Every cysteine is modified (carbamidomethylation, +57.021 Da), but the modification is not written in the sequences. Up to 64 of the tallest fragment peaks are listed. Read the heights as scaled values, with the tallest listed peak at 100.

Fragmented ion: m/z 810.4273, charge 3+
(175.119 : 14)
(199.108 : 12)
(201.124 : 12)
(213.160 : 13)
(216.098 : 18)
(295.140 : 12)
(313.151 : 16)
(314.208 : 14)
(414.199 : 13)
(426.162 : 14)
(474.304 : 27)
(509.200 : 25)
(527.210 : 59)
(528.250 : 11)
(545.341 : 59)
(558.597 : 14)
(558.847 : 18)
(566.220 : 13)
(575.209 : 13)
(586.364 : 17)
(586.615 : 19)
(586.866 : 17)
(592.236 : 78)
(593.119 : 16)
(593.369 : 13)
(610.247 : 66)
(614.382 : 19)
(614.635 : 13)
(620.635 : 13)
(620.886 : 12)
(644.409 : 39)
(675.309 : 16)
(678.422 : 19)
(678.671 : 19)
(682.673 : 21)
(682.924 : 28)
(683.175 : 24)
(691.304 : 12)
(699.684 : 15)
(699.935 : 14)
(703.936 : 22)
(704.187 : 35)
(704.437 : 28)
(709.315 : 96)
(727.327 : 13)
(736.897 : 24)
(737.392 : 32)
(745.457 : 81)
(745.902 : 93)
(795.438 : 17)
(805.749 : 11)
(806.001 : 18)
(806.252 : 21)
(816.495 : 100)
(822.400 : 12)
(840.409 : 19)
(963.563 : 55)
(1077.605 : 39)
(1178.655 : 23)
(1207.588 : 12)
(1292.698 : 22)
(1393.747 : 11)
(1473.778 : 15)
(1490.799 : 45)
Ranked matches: {"(-17.03)-QAENTTVLVPTNTNFATVASVLR": "almost certain, 99%"}
Modified residues: cyclisation to pyroglutamate on the N-terminus
Molecular formula: C106H173N29O36
Calculated mass: 2428.2598 Da
Error: +0.1 ppm
Source protein: 3-amino-5-hydroxybenzoic acid synthase (slr1140, P73264)
Protein positions: 73-95
Organism: Synechocystis sp.
Neutral mass: 2428.260 Da
Stretches of unproven order: Q1-N4, T6-V7, S20-L22
Identified fragments:
175.119 y1
474.304 y4
545.341 y5
644.409 y6
745.457 y7
816.495 y8
963.563 y9
1077.605 y10
1178.655 y11
1292.698 y12
1393.747 y13
1490.799 y14
745.902 y14^2
795.438 y15^2
426.162 b4
527.210 b5
727.327 b7
840.409 b8
1473.778 y14-17
736.897 y14-18^2
737.392 y14-17^2
509.200 b5-18
610.247 b6-18
709.315 b7-18
822.400 b8-18
199.108 internal PT
201.124 internal TV
213.160 internal VL
216.098 internal NT
295.140 internal PTN-18
313.151 internal PTN
314.208 internal TVL
414.199 internal PTNT
675.309 internal PTNTNF

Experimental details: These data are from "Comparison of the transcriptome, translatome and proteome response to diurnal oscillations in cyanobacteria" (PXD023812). The sample was sourced from Synechocystis sp. PCC 6803 substr. GT-I. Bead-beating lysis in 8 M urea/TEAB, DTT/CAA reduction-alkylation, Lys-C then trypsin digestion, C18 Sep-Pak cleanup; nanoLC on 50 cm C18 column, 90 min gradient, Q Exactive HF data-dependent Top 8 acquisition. Cleaved with trypsin. The fragmentation method was HCD, and the measurements were made on Q Exactive HF.